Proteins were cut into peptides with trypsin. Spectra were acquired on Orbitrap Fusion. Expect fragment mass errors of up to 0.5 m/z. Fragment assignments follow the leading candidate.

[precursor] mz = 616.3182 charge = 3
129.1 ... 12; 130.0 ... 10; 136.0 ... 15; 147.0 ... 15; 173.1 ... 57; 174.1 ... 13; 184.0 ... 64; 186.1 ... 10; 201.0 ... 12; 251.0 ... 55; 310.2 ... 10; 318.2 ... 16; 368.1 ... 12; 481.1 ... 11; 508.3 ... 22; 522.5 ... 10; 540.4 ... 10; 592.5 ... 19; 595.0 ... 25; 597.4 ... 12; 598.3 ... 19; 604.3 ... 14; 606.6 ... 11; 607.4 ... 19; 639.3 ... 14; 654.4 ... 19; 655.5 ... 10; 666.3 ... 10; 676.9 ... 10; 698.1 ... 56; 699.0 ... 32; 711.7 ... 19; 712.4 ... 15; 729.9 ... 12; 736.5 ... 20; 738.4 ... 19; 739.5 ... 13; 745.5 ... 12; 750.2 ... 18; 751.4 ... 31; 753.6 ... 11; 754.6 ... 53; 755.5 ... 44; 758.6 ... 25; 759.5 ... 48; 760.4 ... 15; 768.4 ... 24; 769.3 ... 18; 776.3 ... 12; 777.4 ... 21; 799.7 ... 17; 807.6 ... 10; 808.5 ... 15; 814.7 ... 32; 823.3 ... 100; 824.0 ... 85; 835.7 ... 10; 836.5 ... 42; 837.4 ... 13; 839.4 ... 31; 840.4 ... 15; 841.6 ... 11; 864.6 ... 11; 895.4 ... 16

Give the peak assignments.
136.0: immonium Y | 508.3: y4 | 540.4: b5 or b10++ | 639.3: y5 | 654.4: y11++ | 754.6: y13++ | 768.4: y6 | 808.5: b14++ | 839.4: y7 | 840.4: y7 isotope | 895.4: b8

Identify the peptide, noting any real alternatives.
NKPVTPEELAEMIYGR
Chance of being right: 0.99

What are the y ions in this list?
y4, y5, y6, y7, y11 and y13.

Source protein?
Ribonuclease II, chloroplastic/mitochondrial (RNR1, Q6NQJ6), residues 207 to 222; the same sequence is also encoded elsewhere (other genes: 2).

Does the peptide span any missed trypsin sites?
Zero.

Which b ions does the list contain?
b8 and b14.